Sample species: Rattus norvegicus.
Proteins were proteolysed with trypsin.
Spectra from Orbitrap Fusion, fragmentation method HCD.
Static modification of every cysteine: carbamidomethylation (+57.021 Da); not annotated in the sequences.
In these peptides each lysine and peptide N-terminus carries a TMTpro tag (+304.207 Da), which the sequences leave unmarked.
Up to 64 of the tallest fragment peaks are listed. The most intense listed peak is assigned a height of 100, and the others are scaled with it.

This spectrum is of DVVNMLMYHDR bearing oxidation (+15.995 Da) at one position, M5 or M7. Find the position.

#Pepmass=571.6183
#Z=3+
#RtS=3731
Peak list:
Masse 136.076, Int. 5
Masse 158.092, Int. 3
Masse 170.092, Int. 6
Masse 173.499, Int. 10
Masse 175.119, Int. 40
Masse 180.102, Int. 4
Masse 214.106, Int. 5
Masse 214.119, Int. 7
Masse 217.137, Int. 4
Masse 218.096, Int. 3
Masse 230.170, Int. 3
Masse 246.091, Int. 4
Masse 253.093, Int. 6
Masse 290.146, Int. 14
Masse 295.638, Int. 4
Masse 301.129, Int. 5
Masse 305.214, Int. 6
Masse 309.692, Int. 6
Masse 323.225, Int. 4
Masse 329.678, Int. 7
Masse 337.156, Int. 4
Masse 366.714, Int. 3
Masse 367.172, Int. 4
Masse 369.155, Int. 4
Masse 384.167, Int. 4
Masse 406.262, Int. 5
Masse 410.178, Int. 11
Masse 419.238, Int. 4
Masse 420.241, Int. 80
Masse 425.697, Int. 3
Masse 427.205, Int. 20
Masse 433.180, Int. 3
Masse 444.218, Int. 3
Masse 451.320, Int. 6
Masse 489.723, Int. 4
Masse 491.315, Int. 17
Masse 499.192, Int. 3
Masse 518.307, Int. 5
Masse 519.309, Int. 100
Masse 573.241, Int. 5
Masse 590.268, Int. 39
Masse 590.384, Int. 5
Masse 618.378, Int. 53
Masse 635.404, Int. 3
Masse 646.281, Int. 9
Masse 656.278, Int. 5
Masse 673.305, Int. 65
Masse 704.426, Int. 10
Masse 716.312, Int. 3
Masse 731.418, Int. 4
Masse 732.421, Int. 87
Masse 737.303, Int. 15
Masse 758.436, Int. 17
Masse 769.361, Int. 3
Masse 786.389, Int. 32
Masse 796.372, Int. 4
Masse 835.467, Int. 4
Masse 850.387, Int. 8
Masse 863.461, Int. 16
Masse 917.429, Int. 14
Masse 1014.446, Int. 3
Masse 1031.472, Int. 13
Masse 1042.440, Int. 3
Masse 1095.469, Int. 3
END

y5 at 737.303, y6 at 850.387 and b5 at 863.461 can be explained by M7 but not by M5. With the modification at M7, the peptide reads DVVNMLM[+15.9949]YHDR.

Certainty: 0.99
What each peak is: 136.08 (immonium Y), 158.09 (y1-NH3), 175.12 (y1), 214.11 (y3^2), 214.12 (VN internal), 218.10 (NM-CO internal), 246.09 (NM internal), 253.09 (HD internal), 290.15 (y2), 295.64 (y4^2), 301.13 (YH internal), 305.21 (cleaved tag), 337.16 (y5-CH4SO^2), 369.16 (y5^2), 410.18 (y3-NH3), 420.24 (b1), 425.70 (y6^2), 427.21 (y3), 491.32 (a2), 519.31 (b2), 573.24 (y4-NH3), 590.27 (y4), 590.38 (a3), 618.38 (b3), 673.31 (y5-CH4SO), 704.43 (a4), 732.42 (b4), 737.30 (y5), 786.39 (y6-CH4SO), 835.47 (a5), 850.39 (y6), 863.46 (b5), 917.43 (y7-CH4SO), 1031.47 (y8-CH4SO), 1095.47 (y8)